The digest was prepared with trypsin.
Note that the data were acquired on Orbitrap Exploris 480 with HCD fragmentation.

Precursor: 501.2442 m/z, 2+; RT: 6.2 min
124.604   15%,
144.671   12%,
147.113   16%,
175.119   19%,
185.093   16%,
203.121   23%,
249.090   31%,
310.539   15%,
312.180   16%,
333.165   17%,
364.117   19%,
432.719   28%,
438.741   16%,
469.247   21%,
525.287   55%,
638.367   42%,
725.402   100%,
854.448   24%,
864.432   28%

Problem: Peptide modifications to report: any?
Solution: Yes, it is modified: oxidation on M1.

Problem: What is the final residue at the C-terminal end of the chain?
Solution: Arginine, written R.

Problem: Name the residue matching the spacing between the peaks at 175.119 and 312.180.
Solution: The distance between the peaks is 137.061, which fits the residue mass of histidine (H), 137.059.

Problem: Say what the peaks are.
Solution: 175.119: y1 | 249.090: a2 | 312.180: y2 | 364.117: b3 | 469.247: precursor-CH4SO++ | 525.287: y4 | 638.367: y5 | 725.402: y6 | 854.448: y7

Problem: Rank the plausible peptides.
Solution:
  M[Oxidation]ESLNVHR [0.99]

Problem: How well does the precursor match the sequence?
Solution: Calculated m/z: 501.2453; error: -2.2 ppm.

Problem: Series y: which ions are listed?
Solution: y1, y2, y4, y5, y6 and y7.

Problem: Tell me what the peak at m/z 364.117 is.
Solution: It is b3 at m/z 364.117: the first 3 residues (MES), charge 1+.

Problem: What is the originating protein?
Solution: Phosphoenolpyruvate carboxykinase (CPZ25_016515, A0A4V1GMD0), residues 1 to 8.